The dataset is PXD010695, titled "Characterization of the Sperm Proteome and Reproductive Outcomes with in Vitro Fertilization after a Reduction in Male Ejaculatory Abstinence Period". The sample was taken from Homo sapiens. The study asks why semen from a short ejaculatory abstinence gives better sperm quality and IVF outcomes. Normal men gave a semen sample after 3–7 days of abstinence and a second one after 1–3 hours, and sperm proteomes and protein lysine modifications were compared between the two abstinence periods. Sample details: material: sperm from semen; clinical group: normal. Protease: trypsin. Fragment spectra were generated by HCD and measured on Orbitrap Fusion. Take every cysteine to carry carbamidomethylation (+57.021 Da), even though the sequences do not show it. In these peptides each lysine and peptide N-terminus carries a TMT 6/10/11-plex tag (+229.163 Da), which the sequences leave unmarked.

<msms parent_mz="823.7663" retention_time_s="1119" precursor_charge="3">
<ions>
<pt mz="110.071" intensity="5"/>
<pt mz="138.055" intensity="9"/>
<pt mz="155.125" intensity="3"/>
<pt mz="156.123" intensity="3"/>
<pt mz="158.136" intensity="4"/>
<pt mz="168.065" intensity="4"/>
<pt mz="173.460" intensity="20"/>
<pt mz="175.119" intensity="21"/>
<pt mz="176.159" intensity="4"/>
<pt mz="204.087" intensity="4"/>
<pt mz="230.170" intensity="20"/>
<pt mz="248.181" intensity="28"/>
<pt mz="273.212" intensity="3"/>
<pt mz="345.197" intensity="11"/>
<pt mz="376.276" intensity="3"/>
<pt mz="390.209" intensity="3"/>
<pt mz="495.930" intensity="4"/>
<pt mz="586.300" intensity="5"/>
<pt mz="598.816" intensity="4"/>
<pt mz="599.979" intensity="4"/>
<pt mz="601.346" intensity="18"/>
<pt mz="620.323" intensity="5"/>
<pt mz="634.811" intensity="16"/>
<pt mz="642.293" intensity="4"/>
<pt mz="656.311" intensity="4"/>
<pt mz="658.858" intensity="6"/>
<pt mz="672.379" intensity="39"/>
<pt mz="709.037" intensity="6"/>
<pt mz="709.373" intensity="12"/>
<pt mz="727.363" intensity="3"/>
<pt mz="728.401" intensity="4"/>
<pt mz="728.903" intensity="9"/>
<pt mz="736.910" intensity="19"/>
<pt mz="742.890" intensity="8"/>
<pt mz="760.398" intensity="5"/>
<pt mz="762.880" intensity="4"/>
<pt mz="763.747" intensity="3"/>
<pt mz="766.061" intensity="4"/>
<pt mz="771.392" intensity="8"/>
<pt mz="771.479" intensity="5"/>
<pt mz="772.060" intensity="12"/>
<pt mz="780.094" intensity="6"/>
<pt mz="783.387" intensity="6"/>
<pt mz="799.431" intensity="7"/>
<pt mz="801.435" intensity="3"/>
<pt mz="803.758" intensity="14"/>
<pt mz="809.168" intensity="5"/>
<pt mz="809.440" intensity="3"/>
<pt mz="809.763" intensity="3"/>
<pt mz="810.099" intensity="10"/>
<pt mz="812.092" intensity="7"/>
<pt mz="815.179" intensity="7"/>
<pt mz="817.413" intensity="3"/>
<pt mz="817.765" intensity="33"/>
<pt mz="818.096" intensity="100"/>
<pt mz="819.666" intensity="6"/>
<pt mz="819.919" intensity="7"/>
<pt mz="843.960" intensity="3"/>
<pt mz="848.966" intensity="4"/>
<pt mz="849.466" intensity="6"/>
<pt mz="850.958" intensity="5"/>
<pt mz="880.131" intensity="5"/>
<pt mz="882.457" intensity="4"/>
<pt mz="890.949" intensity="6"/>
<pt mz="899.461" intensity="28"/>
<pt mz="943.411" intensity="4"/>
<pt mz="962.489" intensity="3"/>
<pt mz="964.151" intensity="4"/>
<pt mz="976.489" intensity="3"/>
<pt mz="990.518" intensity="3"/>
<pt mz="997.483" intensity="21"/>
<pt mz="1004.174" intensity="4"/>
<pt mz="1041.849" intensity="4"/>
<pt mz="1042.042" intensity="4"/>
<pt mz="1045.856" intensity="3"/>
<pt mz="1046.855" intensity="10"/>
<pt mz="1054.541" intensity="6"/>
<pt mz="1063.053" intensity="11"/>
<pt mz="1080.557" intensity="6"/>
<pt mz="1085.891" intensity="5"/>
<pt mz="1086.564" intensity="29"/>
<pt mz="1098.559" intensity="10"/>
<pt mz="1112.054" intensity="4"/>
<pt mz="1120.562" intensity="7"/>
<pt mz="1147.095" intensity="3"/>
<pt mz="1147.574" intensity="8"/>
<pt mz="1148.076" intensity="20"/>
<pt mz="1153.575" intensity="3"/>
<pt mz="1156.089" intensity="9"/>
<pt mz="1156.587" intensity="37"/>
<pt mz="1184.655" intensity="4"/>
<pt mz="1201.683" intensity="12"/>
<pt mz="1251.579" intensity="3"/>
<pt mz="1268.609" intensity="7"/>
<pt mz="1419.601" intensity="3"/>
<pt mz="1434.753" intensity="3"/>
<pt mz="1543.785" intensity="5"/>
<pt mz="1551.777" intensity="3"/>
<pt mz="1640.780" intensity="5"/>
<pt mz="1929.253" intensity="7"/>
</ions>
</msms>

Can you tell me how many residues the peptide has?
It has 17 residues.

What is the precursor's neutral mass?
In daltons, 2468.277, from (m/z − 1.00728) × 3.

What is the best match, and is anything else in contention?
1. DFQYVDRDGKDQGVNVR, probability 99%

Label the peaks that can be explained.
175.119,y1
672.379,y6
1201.683,y9
601.346,y9++
658.858,y10++
736.910,y11++
843.960,y13++
1063.053,y16++
709.037,y16+++
345.197,b1
620.323,b3
783.387,b4
882.457,b5
997.483,b6
1153.575,b7
1268.609,b8
634.811,b8++
899.461,b11++
1098.559,b15++
1184.655,y9-NH3
728.401,y11-NH3++
1054.541,y16-NH3++
1251.579,b8-NH3
890.949,b11-NH3++
817.765,parent-H2O+++
818.096,parent-NH3+++
230.170,cleaved tag
709.373,y16+++ 13C